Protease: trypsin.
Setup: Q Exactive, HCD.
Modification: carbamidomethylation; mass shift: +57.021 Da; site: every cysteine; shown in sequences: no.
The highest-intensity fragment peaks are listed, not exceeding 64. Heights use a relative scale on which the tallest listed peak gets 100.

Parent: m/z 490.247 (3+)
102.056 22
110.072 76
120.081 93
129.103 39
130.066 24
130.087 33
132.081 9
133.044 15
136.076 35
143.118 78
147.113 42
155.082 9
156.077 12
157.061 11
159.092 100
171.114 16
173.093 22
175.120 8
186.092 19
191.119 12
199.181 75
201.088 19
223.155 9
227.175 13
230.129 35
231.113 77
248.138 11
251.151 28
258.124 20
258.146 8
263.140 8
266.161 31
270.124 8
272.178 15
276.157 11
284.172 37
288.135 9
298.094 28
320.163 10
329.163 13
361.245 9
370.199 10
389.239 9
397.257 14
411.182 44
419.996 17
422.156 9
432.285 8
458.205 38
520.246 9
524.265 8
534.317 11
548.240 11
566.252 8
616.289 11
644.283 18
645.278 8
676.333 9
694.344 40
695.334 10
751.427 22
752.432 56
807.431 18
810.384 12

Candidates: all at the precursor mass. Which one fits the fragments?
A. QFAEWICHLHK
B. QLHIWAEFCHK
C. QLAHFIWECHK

A.

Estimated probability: 0.99
Assigned peaks:
mz,ion
102.056,imm. E
110.072,imm. H
120.081,imm. F
129.103,y1-H2O
130.087,y1-NH3
133.044,imm. C(cam)
147.113,y1
159.092,imm. W
248.138,a2
258.124,b2-H2O
266.161,y2-H2O
284.172,y2
329.163,b3-H2O
397.257,y3
411.182,internal-ICH
458.205,b4-H2O
524.265,internal-ICHL
534.317,y4
548.240,internal-CHLH
644.283,b5-H2O
694.344,y5
807.431,y6